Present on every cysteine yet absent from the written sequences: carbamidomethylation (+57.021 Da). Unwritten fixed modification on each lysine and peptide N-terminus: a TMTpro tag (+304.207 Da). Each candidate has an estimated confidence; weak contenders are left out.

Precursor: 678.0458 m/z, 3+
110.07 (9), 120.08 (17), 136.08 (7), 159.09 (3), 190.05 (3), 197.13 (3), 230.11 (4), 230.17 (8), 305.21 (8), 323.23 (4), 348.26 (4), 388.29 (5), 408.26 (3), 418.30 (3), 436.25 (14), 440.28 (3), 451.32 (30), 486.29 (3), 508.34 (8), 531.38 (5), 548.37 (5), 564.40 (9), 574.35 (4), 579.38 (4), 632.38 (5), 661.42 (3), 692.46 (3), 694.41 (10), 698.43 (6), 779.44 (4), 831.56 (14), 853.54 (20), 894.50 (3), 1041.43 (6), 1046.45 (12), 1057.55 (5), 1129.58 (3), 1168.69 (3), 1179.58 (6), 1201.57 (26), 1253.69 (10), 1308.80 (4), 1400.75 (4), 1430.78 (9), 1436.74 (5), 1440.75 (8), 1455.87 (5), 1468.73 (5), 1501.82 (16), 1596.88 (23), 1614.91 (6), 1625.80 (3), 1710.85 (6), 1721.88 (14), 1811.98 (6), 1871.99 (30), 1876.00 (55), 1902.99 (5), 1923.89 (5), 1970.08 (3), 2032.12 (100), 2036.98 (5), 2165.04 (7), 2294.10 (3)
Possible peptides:
- MPVFPGMDPAVLK and a sodium ion in place of a proton (+21.982 Da), position not fixed by the fragments | 0.90
Protein: KIAA1671 homolog (Kiaa1671, A0A0G2JZ88); Residues: 1685-1697; Observed mass: 2031.116 Da
Ions assigned:
451.32: y1
564.40: y2
831.56: y5
1253.69: y9
1400.75: y10
1596.88: y12
436.25: b1
632.38: b3
779.44: b4
1201.57: b8
1468.73: b11
408.26: a1
2032.12: prec
120.08: F immonium
305.21: whole tag

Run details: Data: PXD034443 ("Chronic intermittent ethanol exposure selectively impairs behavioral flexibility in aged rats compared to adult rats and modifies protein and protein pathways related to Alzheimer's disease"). Species sampled: Rattus norvegicus. Sample details: material: hippocampus; time: young adult (8 weeks old at start); tmt mix: ethanol gavage and water gavage rats; fraction: 17. The protease used was trypsin. Source instrument: Q Exactive HF.